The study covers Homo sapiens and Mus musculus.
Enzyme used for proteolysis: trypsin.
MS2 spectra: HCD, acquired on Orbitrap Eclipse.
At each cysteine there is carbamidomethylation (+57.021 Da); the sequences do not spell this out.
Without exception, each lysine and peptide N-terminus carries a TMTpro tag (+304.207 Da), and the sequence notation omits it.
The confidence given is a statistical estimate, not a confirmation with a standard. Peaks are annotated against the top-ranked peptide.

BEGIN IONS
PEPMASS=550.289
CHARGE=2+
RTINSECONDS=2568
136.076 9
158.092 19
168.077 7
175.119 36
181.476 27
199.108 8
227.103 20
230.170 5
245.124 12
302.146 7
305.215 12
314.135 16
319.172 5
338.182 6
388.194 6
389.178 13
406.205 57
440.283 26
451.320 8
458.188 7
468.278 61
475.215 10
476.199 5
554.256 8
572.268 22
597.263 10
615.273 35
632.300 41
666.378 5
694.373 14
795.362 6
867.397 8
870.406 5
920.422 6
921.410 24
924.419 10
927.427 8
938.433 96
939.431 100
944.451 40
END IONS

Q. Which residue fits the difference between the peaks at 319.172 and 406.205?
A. Gap of 87.033 observed, consistent with residue mass 87.032 for serine (S).

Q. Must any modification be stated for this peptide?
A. The answer is no.

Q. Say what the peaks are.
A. b1 at 468.278, y4 at 406.205, y6 at 632.300, y1 at 175.119, y6-NH3 at 615.273, a1 at 440.283, internal-PE at 227.103, y1-NH3 at 158.092, internal-PES at 314.135, b3 at 694.373, y4-NH3 at 389.178, intact tag at 305.215, y2-NH3 at 245.124, imm Y at 136.076, internal-PE-CO at 199.108, y3-NH3 at 302.146, internal-PESGS at 458.188, y4-H2O at 388.194, y3 at 319.172, a3 at 666.378

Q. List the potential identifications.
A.
1. YPESGSR [0.95]